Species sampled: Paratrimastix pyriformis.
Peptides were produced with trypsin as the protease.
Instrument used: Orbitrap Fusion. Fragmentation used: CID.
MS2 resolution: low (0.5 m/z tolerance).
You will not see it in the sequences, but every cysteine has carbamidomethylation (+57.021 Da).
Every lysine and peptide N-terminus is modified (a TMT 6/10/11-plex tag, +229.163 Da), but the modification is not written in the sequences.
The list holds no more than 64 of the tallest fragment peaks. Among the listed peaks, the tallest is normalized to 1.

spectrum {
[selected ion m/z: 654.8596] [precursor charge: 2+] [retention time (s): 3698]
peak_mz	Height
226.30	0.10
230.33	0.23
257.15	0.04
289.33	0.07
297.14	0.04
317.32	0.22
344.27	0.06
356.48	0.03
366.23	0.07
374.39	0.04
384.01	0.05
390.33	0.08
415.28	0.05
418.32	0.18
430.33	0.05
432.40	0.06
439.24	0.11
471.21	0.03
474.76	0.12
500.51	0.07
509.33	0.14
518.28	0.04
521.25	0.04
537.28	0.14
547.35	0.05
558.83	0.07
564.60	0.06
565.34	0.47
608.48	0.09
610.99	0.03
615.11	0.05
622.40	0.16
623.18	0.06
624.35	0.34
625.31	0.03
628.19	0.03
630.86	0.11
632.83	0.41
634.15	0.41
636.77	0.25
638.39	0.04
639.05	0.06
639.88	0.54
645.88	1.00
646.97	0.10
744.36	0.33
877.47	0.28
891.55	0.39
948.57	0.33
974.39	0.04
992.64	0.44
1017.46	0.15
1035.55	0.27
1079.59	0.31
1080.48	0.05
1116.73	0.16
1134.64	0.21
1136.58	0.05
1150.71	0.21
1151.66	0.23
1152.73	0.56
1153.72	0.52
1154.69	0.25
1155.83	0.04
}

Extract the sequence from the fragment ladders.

The precursor, m/z 654.8596 with charge state 2+, has neutral mass 1307.705 Da.

Series: y; read from: C-terminus; start: water plus a proton (19.018):
y 432.40: +413.38 = unidentified residues
y 744.36: +311.96 = tentatively R + R
y 891.55: +147.19 = F
y 992.64: +101.09 = T
From the last y ion up to MH+: 316.07 = S with the terminal +229.16

With a proton (1.007) as the starting point, the b ladder from the N-terminus reads:
b1 317.32: +316.31 = S with the terminal +229.16
b2 418.32: +101.00 = T
b3 565.34: +147.02 = F
b 877.47: +312.13 = tentatively R + R
b 948.57: +71.10 = A
b 1035.55: +86.98 = S
b 1134.64: +99.09 = V
Last b ion to whole peptide (MH+, less water): 156.06 = R

Putting the steps together: STF[312.13 Da]ASVR. This is not a full sequence.

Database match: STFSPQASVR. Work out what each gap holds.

- SPQ: calculated 312.143, observed 312.13
Peptide mass: 1307.704 Da (calculated).

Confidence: 99%
Fragment ions: y2-NH3 at 257.15, a1 at 289.33, b1 at 317.32, y3-NH3 at 344.27, a2 at 390.33, y4-NH3 at 415.28, b2 at 418.32, y4 at 432.40, a3 at 537.28, b3-H2O at 547.35, b3 at 565.34, precursor-H2O++ at 645.88, y7 at 744.36, b6 at 877.47, y8 at 891.55, b7 at 948.57, y9 at 992.64, b8 at 1035.55, b9-H2O at 1116.73, b9 at 1134.64